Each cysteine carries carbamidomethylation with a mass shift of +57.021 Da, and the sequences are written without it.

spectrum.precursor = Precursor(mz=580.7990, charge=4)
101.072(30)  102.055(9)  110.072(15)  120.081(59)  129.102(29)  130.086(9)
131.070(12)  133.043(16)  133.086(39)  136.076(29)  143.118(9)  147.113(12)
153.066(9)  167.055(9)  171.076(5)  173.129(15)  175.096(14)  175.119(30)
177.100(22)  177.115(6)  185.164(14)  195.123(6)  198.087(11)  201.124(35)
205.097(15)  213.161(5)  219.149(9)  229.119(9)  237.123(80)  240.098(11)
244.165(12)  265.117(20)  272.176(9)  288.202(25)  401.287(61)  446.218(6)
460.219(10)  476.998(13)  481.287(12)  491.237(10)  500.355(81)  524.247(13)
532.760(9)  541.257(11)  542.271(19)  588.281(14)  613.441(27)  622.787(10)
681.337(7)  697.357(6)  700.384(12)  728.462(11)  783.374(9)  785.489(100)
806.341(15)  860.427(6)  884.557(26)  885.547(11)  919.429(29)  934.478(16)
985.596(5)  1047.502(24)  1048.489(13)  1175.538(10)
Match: TYFAHDALQQCTVGDIVLLR
Certainty: 99%
PTMs: only the fixed ones
Chemical formula: C103H162N28O31S
Theoretical neutral mass: 2319.1682 Da
Share of listed intensity explained: 65%
Source protein: Small ribosomal subunit protein uS17m (MRPS17, Q9Y2R5)
Residues: 48-67
Organism: Homo sapiens
Residues the ladder does not order: T1-Y2, F3-A7
Annotation:
ion	m/z
immonium Q	101.072
immonium H	110.072
immonium F	120.081
immonium C(cam)	133.043
immonium Y	136.076
internal TV-CO	173.129
y_1	175.119
internal IV-CO	185.164
internal TV	201.124
internal IV	213.161
internal DI	229.119
a_2	237.123
b_2	265.117
y_2	288.202
y_3	401.287
b_8++	460.219
y_4	500.355
b_9++	524.247
b_10++	588.281
y_5	613.441
y_6	728.462
y_7	785.489
b_7	806.341
y_8	884.557
b_8	919.429
y_9	985.596
b_9	1047.502
b_10	1175.538

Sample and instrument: In terms of species, the sample is from Homo sapiens. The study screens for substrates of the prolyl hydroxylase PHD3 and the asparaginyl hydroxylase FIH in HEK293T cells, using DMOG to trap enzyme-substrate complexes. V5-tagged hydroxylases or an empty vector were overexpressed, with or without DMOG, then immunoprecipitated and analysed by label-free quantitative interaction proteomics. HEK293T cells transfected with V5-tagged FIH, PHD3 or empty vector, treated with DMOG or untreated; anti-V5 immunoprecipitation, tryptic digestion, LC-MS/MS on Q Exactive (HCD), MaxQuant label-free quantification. Sample details: strain: HEK293T; medium: DMEM with 10% fetal calf serum and 2 mM glutamine; method: Q Exactive, HCD, label-free. The digestion used trypsin. Precursors were fragmented using HCD.